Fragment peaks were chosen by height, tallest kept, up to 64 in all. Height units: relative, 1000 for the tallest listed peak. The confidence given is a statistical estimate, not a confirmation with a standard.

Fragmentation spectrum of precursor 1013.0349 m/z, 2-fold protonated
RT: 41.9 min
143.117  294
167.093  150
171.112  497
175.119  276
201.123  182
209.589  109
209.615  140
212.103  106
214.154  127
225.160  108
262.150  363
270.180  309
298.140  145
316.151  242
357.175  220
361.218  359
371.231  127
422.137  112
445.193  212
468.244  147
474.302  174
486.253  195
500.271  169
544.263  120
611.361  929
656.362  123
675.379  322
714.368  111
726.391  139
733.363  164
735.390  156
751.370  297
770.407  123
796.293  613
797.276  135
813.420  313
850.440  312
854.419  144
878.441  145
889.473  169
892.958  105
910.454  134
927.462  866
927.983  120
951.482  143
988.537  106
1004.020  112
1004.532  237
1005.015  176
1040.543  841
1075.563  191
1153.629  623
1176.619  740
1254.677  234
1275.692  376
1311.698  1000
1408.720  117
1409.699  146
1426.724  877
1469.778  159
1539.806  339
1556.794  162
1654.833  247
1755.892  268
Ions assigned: {"143.117": "a2+", "171.112": "b2+", "175.119": "y1+", "201.123": "int. VT", "262.150": "y2+", "270.180": "b3+", "298.140": "int. VTD-H2O", "316.151": "int. VTD", "361.218": "y3+", "371.231": "b4+", "445.193": "int. TDLD", "468.244": "b5-H2O+", "474.302": "y4+", "486.253": "b5+", "611.361": "y5+", "714.368": "b7+", "726.391": "y6+", "770.407": "y14++", "813.420": "y7+", "854.419": "b9-H2O+", "878.441": "y16++", "927.462": "y8+", "927.983": "y17++", "1004.020": "parent-H2O++", "1040.543": "y9+", "1153.629": "y10+", "1254.677": "y11+", "1311.698": "y12+", "1408.720": "y13-H2O+", "1409.699": "y13-NH3+", "1426.724": "y13+", "1539.806": "y14+", "1654.833": "y15+", "1755.892": "y16+"}
Proposed peptide: AVVTDLDGTLLNSDHLVSR, probability 99%
Molecular formula: C86H145N25O31
Error: +0.7 ppm
Intensity explained: 64%
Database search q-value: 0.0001
Protein match: Cof family hydrolase subfamily protein (TGGT1_243910, S7UEQ4)
Position in protein: 91-109
Protein's organism: Toxoplasma gondii
Precursor neutral mass: 2024.055 Da
Residues the ladder does not order: A1-V2

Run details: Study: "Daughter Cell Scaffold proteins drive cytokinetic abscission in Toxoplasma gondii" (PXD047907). The sample was sourced from Toxoplasma gondii GT1. Conditions of this sample: material: tachyzoites. enzyme=trypsin. Acquired on Q Exactive.